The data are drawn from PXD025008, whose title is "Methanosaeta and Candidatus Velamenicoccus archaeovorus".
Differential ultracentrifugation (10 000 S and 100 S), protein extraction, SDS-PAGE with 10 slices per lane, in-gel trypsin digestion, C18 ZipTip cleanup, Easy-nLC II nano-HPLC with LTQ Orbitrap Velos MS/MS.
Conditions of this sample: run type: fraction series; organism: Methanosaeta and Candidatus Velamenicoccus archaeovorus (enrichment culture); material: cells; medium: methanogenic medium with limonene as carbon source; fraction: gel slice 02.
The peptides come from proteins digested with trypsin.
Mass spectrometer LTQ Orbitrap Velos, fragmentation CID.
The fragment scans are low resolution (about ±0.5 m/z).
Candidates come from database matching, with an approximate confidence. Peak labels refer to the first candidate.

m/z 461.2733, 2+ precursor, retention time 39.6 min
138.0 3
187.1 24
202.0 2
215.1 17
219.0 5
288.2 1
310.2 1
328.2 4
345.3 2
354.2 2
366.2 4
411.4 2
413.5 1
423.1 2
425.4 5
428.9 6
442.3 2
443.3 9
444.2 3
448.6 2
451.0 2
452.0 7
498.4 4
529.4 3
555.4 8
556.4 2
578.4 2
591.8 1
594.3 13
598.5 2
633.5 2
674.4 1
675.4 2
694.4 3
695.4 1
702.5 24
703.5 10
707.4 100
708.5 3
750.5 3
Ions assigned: y5 = 594.3, y6 +L = 707.4, b2 +TI = 215.1, b3 +L = 328.2, a2 = 187.1, y6 13C = 708.5
Proposed sequence: TILGNIYK
Confidence: 90%
Modifications: none
Monoisotopic mass: 920.5331 Da
Precursor mass error: -1.2 ppm
Explained intensity: 55%
Residues whose order the peaks leave open: T1-I2, G4-K8